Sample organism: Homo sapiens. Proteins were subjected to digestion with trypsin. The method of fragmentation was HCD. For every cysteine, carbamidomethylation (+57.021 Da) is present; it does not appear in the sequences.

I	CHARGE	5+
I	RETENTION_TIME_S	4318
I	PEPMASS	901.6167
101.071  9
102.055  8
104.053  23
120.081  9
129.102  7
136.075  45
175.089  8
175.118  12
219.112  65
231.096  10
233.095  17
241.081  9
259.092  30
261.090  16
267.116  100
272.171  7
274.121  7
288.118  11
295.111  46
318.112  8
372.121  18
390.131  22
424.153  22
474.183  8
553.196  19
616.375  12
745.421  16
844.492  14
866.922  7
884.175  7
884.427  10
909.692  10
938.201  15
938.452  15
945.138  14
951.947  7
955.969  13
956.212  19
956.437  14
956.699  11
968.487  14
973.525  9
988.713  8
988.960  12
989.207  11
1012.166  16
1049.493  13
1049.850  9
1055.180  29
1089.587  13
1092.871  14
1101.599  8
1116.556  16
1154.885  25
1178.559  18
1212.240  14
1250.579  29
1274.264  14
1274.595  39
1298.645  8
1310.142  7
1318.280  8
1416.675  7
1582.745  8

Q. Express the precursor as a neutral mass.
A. The m/z less the proton mass (1.00728), all multiplied by 5, is 4503.047 Da.

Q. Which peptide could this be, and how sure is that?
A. YMEEMADTADAIEMATLDKEMAEERAESLQQEVEALKER
Match probability: 99%

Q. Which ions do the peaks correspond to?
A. immonium Q (101.071), immonium E (102.055), immonium M (104.053), immonium Y (136.075), y_1 (175.118), int. EE-CO (231.096), int. ME-CO (233.095), int. EE-H2O (241.081), int. EE (259.092), int. ME (261.090), a_2 (267.116), int. ADT (288.118), b_2 (295.111), int. MAD (318.112), int. MEE-H2O (372.121), int. MEE (390.131), b_3 (424.153), b_4 (553.196), y_5 (616.375), y_6 (745.421), y_7 (844.492), y_25+++ (968.487), y_8 (973.525), y_26+++ (1012.166), y_27+++ (1055.180), y_28+++ (1092.871), y_9 (1101.599), y_29+++ (1116.556), y_30+++ (1154.885), y_31+++ (1178.559), y_32+++ (1212.240), y_33+++ (1250.579), y_34+++ (1274.264), y_34+++ isotope (1274.595)

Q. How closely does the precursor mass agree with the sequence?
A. Compared with the calculated m/z (901.6160), the error amounts to +0.7 ppm.

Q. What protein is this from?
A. Dynactin subunit 1 (DCTN1, Q14203), residues 293 to 331.

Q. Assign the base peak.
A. The signal at m/z 267.116 corresponds to a_2, namely the first 2 residues (YM), charge 1+, minus CO.